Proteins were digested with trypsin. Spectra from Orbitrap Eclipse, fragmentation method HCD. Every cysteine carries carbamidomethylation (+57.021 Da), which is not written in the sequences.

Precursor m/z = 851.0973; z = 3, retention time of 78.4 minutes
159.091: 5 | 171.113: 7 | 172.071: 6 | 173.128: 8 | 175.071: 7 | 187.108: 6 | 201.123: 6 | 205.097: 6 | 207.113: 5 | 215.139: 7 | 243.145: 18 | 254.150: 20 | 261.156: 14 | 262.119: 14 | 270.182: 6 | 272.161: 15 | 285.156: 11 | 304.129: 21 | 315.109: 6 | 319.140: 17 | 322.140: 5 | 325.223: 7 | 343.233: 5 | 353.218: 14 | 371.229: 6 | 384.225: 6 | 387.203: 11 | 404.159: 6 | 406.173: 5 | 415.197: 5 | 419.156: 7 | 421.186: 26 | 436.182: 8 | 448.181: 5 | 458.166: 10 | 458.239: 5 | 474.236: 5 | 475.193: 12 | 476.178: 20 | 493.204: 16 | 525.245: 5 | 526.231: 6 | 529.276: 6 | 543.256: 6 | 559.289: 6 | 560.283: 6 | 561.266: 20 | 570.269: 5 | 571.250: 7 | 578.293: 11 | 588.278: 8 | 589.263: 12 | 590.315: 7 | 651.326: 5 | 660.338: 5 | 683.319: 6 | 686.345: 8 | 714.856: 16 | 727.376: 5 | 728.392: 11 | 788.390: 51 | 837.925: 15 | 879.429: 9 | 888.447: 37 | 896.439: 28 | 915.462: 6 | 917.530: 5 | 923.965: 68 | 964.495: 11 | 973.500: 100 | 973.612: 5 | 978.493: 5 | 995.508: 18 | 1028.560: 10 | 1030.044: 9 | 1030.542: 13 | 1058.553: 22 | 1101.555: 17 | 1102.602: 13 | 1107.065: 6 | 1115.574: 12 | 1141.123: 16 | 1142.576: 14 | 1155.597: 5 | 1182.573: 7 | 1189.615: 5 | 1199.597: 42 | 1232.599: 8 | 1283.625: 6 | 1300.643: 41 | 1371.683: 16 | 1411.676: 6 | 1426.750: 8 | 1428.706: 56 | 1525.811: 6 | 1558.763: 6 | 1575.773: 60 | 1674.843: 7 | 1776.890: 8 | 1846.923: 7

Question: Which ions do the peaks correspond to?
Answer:
261.156	y2
421.186	y3
683.319	y5
896.439	y7
995.508	y8
1142.576	y9
1199.597	y10
1300.643	y11
1371.683	y12
686.345	y12 2+
1428.706	y13
714.856	y13 2+
1575.773	y14
788.390	y14 2+
1674.843	y15
837.925	y15 2+
888.447	y16 2+
1846.923	y17
923.965	y17 2+
973.500	y18 2+
1030.044	y19 2+
1058.553	y20 2+
1115.574	y21 2+
175.071	b2
322.140	b3
436.182	b4
493.204	b5
243.145	y2-H2O
404.159	y3-NH3
1182.573	y10-NH3
1283.625	y11-NH3
1411.676	y13-NH3
915.462	y17-NH3 2+
964.495	y18-H2O 2+
1107.065	y21-NH3 2+
304.129	b3-H2O
419.156	b4-NH3
475.193	b5-H2O
476.178	b5-NH3
588.278	b6-H2O
589.263	b6-NH3
171.113	internal GI
172.071	internal NG
173.128	internal TV-CO
201.123	internal TV
205.097	internal FG
254.150	internal VAT-H2O
262.119	internal FN
270.182	internal GIV
272.161	internal VAT
285.156	internal NGI
319.140	internal FNG
371.229	internal VATV
384.225	internal NGIV
406.173	internal SFNG
1030.542	y19 2+ isotope

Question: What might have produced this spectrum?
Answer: SSFNGIVATVFGATGFVGRYVCNK [99%]